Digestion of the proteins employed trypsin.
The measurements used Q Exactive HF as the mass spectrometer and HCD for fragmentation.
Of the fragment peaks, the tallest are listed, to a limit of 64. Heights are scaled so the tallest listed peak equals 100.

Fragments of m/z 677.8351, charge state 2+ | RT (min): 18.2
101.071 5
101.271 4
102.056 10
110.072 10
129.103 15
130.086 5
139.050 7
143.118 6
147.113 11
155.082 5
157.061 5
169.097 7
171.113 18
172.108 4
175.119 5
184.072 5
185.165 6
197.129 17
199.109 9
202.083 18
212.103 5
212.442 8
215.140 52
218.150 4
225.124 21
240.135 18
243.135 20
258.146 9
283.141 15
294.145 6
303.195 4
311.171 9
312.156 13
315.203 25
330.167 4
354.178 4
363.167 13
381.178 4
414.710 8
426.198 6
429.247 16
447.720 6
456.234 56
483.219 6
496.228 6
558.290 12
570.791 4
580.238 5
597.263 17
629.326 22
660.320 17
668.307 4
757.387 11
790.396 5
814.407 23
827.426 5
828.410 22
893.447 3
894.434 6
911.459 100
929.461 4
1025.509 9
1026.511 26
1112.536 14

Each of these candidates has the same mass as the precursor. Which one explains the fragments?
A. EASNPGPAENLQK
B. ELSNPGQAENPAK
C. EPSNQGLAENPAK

Best fit: B

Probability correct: 99%
Identified fragments: 101.071 immonium Q | 102.056 a1 | 129.103 y1-H2O | 130.086 y1-NH3 | 147.113 y1 | 155.082 PG internal | 169.097 PA internal | 184.072 SN-H2O internal | 202.083 SN internal | 212.103 NP internal | 215.140 a2 | 218.150 y2 | 225.124 b2-H2O | 243.135 b2 | 283.141 PGQ internal | 312.156 b3-H2O | 315.203 y3 | 330.167 b3 | 354.178 PGQA internal | 426.198 b4-H2O | 429.247 y4 | 447.720 y9-NH3^2 | 456.234 y9^2 | 483.219 PGQAE internal | 558.290 y5 | 597.263 PGQAEN internal | 629.326 y6 | 757.387 y7 | 814.407 y8 | 893.447 y9-H2O | 894.434 y9-NH3 | 911.459 y9 | 1025.509 y10 | 1112.536 y11